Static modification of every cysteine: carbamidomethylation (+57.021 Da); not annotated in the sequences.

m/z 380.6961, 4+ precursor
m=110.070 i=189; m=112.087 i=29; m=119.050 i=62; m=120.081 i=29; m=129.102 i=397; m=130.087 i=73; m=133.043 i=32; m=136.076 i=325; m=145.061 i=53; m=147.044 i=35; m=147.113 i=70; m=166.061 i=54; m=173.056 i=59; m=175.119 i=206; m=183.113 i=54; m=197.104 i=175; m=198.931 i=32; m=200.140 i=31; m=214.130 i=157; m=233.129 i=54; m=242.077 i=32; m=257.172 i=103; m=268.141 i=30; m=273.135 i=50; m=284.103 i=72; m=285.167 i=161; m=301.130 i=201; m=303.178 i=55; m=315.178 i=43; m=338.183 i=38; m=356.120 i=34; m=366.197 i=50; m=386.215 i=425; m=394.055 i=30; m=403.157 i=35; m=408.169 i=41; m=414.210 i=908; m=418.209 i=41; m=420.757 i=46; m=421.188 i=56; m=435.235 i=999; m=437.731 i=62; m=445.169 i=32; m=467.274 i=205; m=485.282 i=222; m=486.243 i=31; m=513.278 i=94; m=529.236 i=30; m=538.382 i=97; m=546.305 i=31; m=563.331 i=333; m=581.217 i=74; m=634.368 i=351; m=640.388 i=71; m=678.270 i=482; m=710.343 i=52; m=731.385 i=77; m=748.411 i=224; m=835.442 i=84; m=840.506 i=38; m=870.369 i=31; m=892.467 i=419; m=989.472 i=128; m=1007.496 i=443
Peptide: GRAEVN[Deamidated]GSNAKPYR - 99%
Molecular formula: C63H102N22O22 | Explained intensity: 68% | Bond coverage: 12 of 13 | Protein: Large ribosomal subunit protein uL4 (rplD, A0A0B7H216)
Peak labels: 112.087 [Imm-R-NH3] | 136.076 [Imm-Y] | 145.061 [internal GS] | 173.056 [internal N[Deamidated]G] | 175.119 [y1] | 197.104 [b2-NH3] | 200.140 [internal AK] | 214.130 [b2] | 257.172 [a3] | 268.141 [b3-NH3] | 285.167 [b3] | 338.183 [y2] | 366.197 [y6-NH3++] | 386.215 [a4] | 414.210 [b4] | 418.209 [y3-NH3] | 435.235 [y3] | 437.731 [y8-H2O++] | 485.282 [a5] | 513.278 [b5] | 546.305 [y4-NH3] | 563.331 [y4] | 634.368 [y5] | 731.385 [y6-NH3] | 748.411 [y6] | 835.442 [y7] | 892.467 [y8] | 989.472 [y9-H2O] | 1007.496 [y9]

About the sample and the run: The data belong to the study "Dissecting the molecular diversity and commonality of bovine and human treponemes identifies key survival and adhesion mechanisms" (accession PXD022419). Recorded for this sample: organism: Treponema phagedenis; material: cell pellet. The peptides come from proteins digested with trypsin. MS/MS acquired on Q Exactive.